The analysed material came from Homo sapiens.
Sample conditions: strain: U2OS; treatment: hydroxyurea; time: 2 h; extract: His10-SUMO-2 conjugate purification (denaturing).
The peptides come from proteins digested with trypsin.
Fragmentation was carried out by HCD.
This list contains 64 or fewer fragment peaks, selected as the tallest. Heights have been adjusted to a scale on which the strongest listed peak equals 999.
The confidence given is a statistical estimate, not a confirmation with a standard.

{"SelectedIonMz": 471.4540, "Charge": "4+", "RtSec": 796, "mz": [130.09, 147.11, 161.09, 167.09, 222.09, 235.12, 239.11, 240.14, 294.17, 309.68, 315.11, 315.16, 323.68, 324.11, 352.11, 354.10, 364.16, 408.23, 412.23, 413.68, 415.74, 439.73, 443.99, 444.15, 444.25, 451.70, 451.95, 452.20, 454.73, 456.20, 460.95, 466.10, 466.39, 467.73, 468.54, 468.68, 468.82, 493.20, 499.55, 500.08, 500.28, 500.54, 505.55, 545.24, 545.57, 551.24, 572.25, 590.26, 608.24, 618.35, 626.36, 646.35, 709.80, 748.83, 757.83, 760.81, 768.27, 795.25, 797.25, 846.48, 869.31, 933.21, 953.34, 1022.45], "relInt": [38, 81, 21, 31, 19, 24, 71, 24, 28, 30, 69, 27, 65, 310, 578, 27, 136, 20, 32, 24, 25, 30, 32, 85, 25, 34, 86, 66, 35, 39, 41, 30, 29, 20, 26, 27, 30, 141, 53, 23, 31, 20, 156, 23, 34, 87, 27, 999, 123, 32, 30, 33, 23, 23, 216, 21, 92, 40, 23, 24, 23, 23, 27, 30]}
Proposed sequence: (carb)-STHPGRTPHTC(cam)DEC(cam)GK
Confidence in the match: 0.99
Could also be: -
Share of listed intensity explained: 25% | Backbone bonds with an ion: 8 of 15 | Source protein: Zinc finger protein 62 homolog (ZFP62, Q8NB50) | Position in protein: 693-708 | Organism: Homo sapiens
Labelled peaks:
147.11 → y1+ +K
364.16 → y3+ +C(cam)G
493.20 → y4+ +E
608.24 → y5+ +D
768.27 → y6+ +C(cam)
869.31 → y7+ +T
757.83 → y13++
505.55 → y13+++
551.24 → y14+++ +H
413.68 → y14++++
130.09 → y1-NH3+
748.83 → y13-H2O++
646.35 → internal PGRTPH